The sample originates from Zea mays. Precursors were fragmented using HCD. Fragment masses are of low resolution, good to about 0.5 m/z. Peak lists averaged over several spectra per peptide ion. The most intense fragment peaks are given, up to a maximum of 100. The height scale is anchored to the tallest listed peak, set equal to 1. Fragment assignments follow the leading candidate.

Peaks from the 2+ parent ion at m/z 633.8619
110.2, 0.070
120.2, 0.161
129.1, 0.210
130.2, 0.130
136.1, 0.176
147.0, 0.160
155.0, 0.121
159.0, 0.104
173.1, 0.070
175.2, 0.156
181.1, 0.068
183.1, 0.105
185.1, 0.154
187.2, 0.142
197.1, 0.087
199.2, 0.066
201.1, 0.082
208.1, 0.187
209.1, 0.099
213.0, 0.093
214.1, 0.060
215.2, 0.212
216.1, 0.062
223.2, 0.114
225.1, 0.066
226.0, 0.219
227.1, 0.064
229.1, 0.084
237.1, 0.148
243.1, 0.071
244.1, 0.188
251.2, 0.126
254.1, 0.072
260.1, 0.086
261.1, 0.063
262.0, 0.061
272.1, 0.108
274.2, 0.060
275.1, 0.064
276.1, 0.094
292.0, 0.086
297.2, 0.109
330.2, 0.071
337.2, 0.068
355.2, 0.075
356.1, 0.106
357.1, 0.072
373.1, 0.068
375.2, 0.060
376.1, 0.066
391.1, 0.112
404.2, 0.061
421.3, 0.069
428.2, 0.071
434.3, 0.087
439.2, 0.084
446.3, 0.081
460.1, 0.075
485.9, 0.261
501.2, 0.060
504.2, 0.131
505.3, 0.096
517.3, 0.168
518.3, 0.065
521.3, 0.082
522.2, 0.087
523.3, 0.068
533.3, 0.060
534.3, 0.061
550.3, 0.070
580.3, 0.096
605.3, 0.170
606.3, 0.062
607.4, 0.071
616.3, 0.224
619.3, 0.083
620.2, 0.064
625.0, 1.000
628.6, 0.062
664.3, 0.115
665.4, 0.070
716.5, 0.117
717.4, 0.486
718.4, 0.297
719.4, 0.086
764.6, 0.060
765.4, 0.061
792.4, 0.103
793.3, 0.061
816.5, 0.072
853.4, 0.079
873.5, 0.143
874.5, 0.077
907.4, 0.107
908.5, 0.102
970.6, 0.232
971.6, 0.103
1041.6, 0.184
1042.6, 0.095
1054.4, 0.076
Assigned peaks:
mz,ion
625.0,p-H2O++
717.4,y7
718.4,y7 iso1
485.9,y10++
970.6,y10
616.3,y6
226.0,b2
208.1,b2-H2O
1041.6,y11
517.3,y5
175.2,y1
873.5,y9
297.2,b3
971.6,y10 iso1
1042.6,y11 iso1
276.1,y2
434.3,b5-NH3
521.3,y11++
446.3,y4
874.5,y9 iso1
816.5,y8
550.3,b6
376.1,b4-H2O
518.3,y5 iso1
533.3,b6-NH3
Sequence: QPAPGVTVAGLTR (99%)
PTMs: none
Explained intensity: 40%
Backbone bonds with an ion: 10 of 12
Stretches of unproven order: Q1-P2, G10-L11